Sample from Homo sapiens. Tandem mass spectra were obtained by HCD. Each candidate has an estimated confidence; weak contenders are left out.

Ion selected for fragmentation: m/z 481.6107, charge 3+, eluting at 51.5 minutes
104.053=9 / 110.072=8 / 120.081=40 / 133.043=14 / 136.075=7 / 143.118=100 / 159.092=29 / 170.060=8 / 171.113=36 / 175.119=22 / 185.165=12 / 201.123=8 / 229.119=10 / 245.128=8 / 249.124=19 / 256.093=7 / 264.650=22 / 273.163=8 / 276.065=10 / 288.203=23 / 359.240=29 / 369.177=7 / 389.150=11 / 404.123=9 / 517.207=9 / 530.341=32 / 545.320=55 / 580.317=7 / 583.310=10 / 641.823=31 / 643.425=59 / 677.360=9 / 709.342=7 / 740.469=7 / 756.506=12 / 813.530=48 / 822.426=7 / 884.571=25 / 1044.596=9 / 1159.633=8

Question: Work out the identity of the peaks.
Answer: 143.118 is a2, 643.425 is y5, 813.530 is y7, 171.113 is b2, 530.341 is y4, 884.571 is y8, 133.043 is imm(C(cam)), 756.506 is y6, 389.150 is IDC[Carbamidomethyl] internal, 229.119 is ID internal, 276.065 is DC[Carbamidomethyl] internal, 404.123 is DC[Carbamidomethyl]AG internal, 1044.596 is y9, 201.123 is ID-CO internal, 1159.633 is y10, 580.317 is y10++

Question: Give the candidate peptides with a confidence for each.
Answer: {"AVIDC[Carbamidomethyl]AGILKLRN": "99%"}

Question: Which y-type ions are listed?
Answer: y4, y5, y6, y7, y8, y9 and y10.

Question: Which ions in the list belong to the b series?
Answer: b2.

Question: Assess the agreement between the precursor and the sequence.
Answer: The calculated m/z is 481.6098, so the error is +1.9 ppm.